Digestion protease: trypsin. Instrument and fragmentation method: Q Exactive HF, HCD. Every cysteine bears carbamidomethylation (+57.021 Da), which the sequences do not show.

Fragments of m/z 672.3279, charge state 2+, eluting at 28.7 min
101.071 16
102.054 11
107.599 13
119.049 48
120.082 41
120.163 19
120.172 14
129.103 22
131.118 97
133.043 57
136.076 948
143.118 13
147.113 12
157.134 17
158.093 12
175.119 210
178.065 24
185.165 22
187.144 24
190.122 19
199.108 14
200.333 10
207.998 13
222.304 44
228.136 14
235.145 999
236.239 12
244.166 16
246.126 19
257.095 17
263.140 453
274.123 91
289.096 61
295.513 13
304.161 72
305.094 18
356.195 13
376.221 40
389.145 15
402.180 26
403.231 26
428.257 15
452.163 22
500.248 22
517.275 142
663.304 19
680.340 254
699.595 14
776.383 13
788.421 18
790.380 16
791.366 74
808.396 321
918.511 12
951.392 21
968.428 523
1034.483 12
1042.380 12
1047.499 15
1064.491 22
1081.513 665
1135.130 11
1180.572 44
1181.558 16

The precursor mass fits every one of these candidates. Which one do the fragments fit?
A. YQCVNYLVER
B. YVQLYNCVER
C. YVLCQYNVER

Answer: C
The b and y ion matches total 5 for A, 6 for B and 11 for C.

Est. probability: 0.99
Peak identities: y1 (175.119), y2 (304.161), y3 (403.231), y4 (517.275), y5 (680.340), y6 (808.396), y7 (968.428), y8 (1081.513), y9 (1180.572), b2 (263.140), b3 (376.221), y1-NH3 (158.093), y4-NH3 (500.248), y6-H2O (790.380), y6-NH3 (791.366), y8-NH3 (1064.491), a2 (235.145), internal-LC-CO (246.126), internal-LC (274.123), internal-CQ (289.096), internal-LCQ (402.180), internal-CQY (452.163), Q immonium (101.071), E immonium (102.054), C(cam) immonium (133.043), Y immonium (136.076)